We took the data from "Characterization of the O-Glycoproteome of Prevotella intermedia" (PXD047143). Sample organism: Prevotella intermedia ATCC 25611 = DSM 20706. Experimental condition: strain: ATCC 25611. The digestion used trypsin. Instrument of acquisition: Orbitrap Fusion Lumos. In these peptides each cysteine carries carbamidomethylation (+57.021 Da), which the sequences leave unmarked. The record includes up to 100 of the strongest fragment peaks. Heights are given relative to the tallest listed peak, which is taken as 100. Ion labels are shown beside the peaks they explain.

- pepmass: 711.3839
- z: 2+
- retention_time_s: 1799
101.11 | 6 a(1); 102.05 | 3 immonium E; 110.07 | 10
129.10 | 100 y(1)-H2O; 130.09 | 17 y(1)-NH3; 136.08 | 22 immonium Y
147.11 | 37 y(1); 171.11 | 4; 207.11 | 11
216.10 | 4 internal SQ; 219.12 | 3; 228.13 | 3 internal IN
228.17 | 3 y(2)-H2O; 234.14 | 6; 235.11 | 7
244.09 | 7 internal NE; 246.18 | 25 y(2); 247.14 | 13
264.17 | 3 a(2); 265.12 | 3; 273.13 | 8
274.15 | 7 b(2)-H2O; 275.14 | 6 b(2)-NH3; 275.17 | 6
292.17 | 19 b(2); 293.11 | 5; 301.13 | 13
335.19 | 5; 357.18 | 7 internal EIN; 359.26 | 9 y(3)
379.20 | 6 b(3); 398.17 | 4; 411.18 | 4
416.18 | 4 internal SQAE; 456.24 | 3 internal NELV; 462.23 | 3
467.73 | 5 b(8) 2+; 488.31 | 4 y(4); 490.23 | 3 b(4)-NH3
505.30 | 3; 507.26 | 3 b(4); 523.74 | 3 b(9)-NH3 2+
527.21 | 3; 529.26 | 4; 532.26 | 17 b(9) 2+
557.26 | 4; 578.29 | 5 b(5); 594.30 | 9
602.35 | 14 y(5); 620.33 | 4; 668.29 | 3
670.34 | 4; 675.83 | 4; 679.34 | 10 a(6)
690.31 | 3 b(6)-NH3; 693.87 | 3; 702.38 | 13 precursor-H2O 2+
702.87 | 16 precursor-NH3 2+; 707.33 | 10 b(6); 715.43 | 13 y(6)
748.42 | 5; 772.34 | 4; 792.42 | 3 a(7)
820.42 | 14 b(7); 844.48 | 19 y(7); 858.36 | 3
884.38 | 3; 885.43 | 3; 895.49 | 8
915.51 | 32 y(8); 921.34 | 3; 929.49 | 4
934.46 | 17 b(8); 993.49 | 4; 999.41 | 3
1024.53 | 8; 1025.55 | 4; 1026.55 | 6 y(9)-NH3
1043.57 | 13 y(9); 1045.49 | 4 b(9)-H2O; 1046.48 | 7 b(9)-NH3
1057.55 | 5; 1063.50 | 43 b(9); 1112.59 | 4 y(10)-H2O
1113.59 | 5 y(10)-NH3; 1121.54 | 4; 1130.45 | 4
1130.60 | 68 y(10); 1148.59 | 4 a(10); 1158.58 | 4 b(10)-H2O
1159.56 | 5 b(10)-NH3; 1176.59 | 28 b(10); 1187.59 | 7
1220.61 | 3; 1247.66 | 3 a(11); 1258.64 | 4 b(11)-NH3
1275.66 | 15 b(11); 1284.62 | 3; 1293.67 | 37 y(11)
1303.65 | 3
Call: KYSQAEINELVK
Assignment confidence: 0.99
Not ruled out: nothing close
Elemental formula: C63H104N16O21
Theoretical neutral mass: 1420.7562 Da
Share of listed intensity explained: 77%
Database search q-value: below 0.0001
Neutral mass: 1420.753 Da
Residues the ladder does not order: none